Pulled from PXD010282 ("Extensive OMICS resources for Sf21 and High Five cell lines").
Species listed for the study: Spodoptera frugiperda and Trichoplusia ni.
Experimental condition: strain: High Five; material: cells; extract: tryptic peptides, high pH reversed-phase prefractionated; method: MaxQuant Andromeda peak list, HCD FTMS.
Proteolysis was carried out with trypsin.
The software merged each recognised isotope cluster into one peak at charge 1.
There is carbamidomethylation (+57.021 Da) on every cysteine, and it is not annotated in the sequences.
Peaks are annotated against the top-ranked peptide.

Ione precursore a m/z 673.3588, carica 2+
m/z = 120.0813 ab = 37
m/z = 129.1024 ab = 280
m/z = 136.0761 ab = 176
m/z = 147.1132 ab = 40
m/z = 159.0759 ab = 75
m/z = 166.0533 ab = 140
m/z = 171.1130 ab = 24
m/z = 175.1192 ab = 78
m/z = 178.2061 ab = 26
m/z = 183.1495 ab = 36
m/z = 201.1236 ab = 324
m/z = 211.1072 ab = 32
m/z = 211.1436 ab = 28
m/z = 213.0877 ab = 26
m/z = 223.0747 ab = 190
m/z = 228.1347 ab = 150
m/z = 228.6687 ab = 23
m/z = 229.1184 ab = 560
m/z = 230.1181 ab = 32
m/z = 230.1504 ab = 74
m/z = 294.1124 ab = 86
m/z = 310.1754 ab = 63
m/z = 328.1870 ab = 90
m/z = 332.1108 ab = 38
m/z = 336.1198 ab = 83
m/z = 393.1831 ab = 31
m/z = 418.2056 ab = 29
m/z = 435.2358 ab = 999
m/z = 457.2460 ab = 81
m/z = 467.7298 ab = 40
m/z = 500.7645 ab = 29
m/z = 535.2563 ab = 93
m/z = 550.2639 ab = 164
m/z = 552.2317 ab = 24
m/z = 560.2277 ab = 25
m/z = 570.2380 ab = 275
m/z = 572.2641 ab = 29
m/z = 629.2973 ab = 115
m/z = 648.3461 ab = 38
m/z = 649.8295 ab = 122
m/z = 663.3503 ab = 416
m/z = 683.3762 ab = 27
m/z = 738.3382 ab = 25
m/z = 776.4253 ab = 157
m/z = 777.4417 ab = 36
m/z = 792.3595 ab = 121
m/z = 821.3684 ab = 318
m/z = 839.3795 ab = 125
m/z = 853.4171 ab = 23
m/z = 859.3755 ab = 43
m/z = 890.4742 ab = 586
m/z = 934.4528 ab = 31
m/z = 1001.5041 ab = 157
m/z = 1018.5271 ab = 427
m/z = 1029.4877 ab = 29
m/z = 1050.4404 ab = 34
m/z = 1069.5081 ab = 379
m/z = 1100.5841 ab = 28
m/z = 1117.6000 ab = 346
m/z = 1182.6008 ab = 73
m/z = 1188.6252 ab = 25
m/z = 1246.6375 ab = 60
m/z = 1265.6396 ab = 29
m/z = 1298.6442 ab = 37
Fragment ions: y1 +R (175.1192) | y3 +PY (435.2358) | y4 +D (550.2639) | y5 +I (663.3503) | y6 +I (776.4253) | y7 +N (890.4742) | y8 +Q (1018.5271) | y9 +V (1117.6000) | y10 +E (1246.6375) | b2 +VE (229.1184) | b3 +V (328.1870) | b6 +QNI (683.3762) | y3-17 (418.2056) | y8-17 (1001.5041) | y8-18^2+ (500.7645) | y9-17 (1100.5841) | b2-18 (211.1072) | b3-18 (310.1754) | a2 (201.1236) | DP internal (213.0877) | VQ internal (228.1347) | immonium Y (136.0761)
Ranking:
#1 VEVQNIIDPYR [0.99]
Modifications: none
Formula: C60H96N16O19
Precursor error: -0.5 ppm
Matched intensity: 59%
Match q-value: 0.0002
Protein match: Scm-like with four MBT domains protein 2 isoform X1 (LOC113502125, A0A7E5WGP2)
Organism: Trichoplusia ni
Precursor neutral mass: 1344.703 Da
Residues the ladder does not order: P9-Y10